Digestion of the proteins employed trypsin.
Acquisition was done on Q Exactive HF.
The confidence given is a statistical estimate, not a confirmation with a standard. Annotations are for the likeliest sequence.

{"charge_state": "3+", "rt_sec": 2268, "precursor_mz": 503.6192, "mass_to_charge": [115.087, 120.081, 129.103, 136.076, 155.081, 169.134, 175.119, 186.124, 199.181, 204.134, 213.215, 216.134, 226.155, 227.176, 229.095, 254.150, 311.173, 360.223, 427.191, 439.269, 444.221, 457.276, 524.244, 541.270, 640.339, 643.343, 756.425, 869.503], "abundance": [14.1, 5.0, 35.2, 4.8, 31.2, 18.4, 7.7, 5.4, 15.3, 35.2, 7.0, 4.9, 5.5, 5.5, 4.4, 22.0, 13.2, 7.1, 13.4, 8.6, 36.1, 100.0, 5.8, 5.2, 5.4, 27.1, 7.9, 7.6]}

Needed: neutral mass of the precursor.
1507.836 Da [(m/z − 1.00728) × 3].

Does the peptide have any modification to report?
No.

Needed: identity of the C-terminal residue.
Lysine, i.e. K.

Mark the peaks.
204.134 y2
360.223 y4
457.276 y5
643.343 y7
756.425 y8
869.503 y9
216.134 b2
444.221 b4
541.270 b5
640.339 b6
129.103 y1-H2O
186.124 y2-H2O
427.191 b4-NH3
524.244 b5-NH3
155.081 internal-PG
199.181 internal-LI-CO
227.176 internal-LI
229.095 internal-NN
254.150 internal-PGV
311.173 internal-NPV

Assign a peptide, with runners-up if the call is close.
SKNNPVLIGEPGVGK
How sure: 99%
Not ruled out: nothing close